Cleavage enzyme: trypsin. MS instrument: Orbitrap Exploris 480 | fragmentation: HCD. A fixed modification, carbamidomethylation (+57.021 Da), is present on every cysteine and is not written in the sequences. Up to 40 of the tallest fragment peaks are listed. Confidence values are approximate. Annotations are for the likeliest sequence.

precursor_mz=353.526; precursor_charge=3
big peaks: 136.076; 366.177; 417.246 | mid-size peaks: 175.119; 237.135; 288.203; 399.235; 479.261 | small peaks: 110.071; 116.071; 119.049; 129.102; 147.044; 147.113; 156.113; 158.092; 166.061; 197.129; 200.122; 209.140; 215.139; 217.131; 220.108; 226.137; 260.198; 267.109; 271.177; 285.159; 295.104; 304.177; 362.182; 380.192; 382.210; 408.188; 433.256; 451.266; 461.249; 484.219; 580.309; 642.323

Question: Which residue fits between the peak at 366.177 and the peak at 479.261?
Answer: Gap: 113.084 | Match: leucine or isoleucine (L/I) | Residue mass: 113.084

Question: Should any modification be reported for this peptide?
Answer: No reportable modification.

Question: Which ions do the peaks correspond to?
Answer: 175.119 -> y1 +R, 288.203 -> y2 +I, 417.246 -> y3 +E, 580.309 -> y4 +Y, 237.135 -> b2 +VH, 366.177 -> b3 +E, 479.261 -> b4 +L, 642.323 -> b5 +Y, 158.092 -> y1-NH3, 271.177 -> y2-NH3, 399.235 -> y3-H2O, 200.122 -> y3-H2O++, 461.249 -> b4-H2O, 209.140 -> a2, 451.266 -> a4, 267.109 -> HE internal, 362.182 -> HEL-H2O internal, 380.192 -> HEL internal, 110.071 -> immonium H, 136.076 -> immonium Y

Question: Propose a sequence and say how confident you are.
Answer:
* VHELYEIR [0.99]

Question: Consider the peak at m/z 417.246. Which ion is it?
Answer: The ion at m/z 417.246 is y3, corresponding to the last 3 residues (EIR), charge 1+.

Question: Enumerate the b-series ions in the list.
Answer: b2, b3, b4 and b5.

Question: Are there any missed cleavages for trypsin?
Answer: There are none.